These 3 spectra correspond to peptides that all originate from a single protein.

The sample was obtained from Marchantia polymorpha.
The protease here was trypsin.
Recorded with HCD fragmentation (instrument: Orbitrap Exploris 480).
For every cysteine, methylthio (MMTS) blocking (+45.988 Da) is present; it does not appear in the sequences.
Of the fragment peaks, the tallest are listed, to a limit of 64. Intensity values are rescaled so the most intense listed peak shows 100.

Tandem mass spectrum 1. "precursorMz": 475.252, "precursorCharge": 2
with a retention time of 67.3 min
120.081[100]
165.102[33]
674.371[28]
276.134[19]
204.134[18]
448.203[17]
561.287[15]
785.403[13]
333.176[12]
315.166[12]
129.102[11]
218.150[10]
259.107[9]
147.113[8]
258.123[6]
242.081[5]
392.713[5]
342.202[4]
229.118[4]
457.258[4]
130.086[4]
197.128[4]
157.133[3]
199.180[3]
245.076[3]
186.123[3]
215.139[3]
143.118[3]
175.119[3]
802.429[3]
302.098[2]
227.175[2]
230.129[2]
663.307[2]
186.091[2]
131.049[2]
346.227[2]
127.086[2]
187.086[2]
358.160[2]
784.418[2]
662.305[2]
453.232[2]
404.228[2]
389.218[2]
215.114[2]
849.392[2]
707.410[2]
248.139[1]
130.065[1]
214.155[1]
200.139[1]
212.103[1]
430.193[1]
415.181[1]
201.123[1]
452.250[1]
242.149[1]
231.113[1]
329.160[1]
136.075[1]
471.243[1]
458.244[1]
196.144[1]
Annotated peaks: 120.081 (imm(F)); 129.102 (y1-H2O); 130.086 (y1-NH3); 147.113 (y1); 186.123 (y2-H2O); 199.180 (int. LL-CO); 201.123 (int. LD-CO); 204.134 (y2); 214.155 (int. QL-CO); 227.175 (int. LL); 229.118 (int. LD); 242.149 (int. QL); 245.076 (int. DE); 248.139 (a2); 258.123 (b2-H2O); 259.107 (b2-NH3); 276.134 (b2); 302.098 (int. DEG); 315.166 (y3-H2O); 333.176 (y3); 342.202 (int. LLD); 358.160 (int. LDE); 389.218 (b3); 392.713 (y7-H2O(2+)); 415.181 (int. LDEG); 430.193 (y4-H2O); 448.203 (y4); 471.243 (int. LLDE); 561.287 (y5); 674.371 (y6); 784.418 (y7-H2O); 785.403 (y7-NH3); 802.429 (y7)
ID: FQLLDEGK
Chance of being right: 99%
Also possible: none close

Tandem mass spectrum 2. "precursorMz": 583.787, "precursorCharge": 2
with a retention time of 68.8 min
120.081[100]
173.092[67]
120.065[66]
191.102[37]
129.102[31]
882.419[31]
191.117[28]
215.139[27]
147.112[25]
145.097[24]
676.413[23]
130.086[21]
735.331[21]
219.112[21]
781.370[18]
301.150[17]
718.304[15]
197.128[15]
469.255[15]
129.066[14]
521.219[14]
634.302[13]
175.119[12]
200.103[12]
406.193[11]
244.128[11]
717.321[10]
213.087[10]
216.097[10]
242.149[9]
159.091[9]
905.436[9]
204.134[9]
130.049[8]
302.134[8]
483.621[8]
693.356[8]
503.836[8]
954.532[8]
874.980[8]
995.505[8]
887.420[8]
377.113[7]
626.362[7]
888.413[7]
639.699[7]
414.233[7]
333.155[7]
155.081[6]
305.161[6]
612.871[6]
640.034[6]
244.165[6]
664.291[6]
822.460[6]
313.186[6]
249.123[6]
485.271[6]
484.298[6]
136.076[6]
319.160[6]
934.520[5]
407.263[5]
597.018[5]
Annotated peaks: 120.065 (y1); 120.081 (imm(F)); 129.066 (int. GA); 173.092 (y2-H2O); 191.102 (y2); 191.117 (a2); 200.103 (int. GAA); 216.097 (int. NT); 219.112 (b2); 242.149 (int. ALG); 244.128 (y3-H2O); 301.150 (y4-H2O); 302.134 (int. TEA); 305.161 (a3); 313.186 (int. ALGA); 319.160 (y4); 333.155 (b3); 414.233 (y5-H2O); 485.271 (y6-H2O); 664.291 (b6); 717.321 (b7-H2O); 718.304 (b7-NH3); 735.331 (b7); 887.420 (b9-H2O); 888.413 (b9-NH3); 905.436 (b9)
ID: FANTTEALGAAT
Chance of being right: 99%
Also possible: none close

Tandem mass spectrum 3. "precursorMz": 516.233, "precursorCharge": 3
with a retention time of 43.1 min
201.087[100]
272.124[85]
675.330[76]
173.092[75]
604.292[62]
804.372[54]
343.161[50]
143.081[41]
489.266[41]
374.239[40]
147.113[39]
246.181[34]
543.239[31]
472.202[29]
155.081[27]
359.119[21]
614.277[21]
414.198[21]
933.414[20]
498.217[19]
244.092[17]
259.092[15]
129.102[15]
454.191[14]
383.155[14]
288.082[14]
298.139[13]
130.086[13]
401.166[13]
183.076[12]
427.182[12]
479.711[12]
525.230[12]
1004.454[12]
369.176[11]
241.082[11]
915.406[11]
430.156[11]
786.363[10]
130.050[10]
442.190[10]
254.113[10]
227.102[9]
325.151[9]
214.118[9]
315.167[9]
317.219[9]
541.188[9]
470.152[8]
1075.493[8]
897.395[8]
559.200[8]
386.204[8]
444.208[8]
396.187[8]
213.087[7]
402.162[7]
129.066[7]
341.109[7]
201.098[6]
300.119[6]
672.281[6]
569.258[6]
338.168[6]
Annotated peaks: 129.066 (int. GA); 129.102 (y1-H2O); 130.086 (y1-NH3); 143.081 (int. AA); 147.113 (y1); 173.092 (a2); 183.076 (b2-H2O); 201.087 (b2); 241.082 (int. EE-H2O); 244.092 (int. N(deam)GA); 246.181 (y2); 254.113 (b3-H2O); 259.092 (int. EE); 272.124 (b3); 288.082 (int. DN(deam)G); 315.167 (a4); 317.219 (y3); 325.151 (b4-H2O); 338.168 (y7(2+)); 343.161 (b4); 359.119 (int. ADN(deam)G); 374.239 (y4); 401.166 (int. EAAE); 444.208 (a5); 454.191 (b5-H2O); 472.202 (b5); 489.266 (y5); 525.230 (b6-H2O); 543.239 (b6); 604.292 (y6); 614.277 (b7); 675.330 (y7); 786.363 (y8-H2O); 804.372 (y8); 915.406 (y9-H2O); 933.414 (y9); 1004.454 (y10); 1075.493 (y11)
ID: AEAAEAAEEADN(deam)GAVK
Chance of being right: 99%
Also possible: none close

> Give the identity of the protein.
Nop domain-containing protein (AXG93_3105s1200, A0A176WKQ4).

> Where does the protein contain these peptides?
FQLLDEGK (112-119), FANTTEALGAAT (148-159), AEAAEAAEEADNGAVK (607-622).

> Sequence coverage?
36/634 residues (6%).